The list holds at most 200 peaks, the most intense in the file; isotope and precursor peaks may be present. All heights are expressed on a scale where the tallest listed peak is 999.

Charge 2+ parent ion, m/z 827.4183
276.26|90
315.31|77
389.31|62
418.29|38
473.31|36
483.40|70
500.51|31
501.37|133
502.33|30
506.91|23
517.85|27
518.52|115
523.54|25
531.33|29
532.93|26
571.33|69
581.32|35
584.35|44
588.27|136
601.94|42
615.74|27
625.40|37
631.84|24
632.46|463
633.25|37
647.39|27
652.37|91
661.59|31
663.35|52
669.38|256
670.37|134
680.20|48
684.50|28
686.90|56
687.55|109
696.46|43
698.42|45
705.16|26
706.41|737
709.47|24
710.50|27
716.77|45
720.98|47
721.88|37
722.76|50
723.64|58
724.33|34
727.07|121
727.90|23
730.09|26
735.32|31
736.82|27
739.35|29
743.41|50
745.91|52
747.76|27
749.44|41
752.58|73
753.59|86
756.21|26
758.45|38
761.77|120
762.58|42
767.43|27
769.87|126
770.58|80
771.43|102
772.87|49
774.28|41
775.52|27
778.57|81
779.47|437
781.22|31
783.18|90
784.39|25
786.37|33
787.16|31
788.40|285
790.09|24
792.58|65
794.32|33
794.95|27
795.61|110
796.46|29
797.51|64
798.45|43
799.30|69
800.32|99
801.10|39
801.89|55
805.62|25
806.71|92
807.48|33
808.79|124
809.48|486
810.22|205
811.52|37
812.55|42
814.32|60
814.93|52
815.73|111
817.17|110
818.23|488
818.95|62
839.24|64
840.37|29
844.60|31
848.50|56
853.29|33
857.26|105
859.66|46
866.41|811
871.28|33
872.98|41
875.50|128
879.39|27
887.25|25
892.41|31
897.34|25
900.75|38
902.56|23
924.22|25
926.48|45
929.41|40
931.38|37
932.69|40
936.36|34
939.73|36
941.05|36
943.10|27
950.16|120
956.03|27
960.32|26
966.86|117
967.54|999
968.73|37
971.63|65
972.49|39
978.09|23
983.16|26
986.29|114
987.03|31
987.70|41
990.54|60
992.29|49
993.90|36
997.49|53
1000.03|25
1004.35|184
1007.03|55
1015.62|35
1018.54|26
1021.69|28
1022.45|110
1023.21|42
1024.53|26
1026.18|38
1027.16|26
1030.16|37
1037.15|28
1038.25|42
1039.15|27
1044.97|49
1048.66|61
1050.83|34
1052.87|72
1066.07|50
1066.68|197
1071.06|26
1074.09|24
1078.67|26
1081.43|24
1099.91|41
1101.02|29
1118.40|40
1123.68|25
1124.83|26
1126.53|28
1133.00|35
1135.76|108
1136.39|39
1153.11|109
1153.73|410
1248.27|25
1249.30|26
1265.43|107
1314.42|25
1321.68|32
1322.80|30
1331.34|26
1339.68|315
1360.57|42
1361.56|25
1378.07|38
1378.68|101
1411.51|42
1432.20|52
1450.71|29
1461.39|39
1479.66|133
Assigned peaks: 276.26 -> y(2); 315.31 -> b(3); 389.31 -> y(3); 501.37 -> b(4); 502.33 -> b(4) iso1; 518.52 -> y(4); 571.33 -> b(5)-NH3; 588.27 -> b(5); 632.46 -> y(5); 669.38 -> b(6)-H2O; 687.55 -> b(6); 727.07 -> y(12)²⁺; 770.58 -> b(7)-H2O; 771.43 -> b(7)-NH3; 779.47 -> y(6); 788.40 -> b(7); 818.23 -> p-H2O²⁺; 866.41 -> y(7); 875.50 -> b(8); 967.54 -> y(8); 968.73 -> y(8) iso1; 1022.45 -> b(9); 1066.68 -> y(9); 1153.73 -> y(10); 1265.43 -> b(11); 1339.68 -> y(11); 1378.68 -> b(12); 1479.66 -> b(13)
Peptide candidates:
- SNIWSVTSFNELTR [99%]
PTMs: none
Molecular formula: C73H112N20O24
Calculated mass: 1652.8158 Da
Matched intensity: 41%
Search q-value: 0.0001

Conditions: The study's record names Bathymodiolus thermophilus and Bathymodiolus azoricus. Sample details: material: gill tissue. The proteins underwent trypsin digestion. Fragment masses are of low resolution, good to about 0.5 m/z.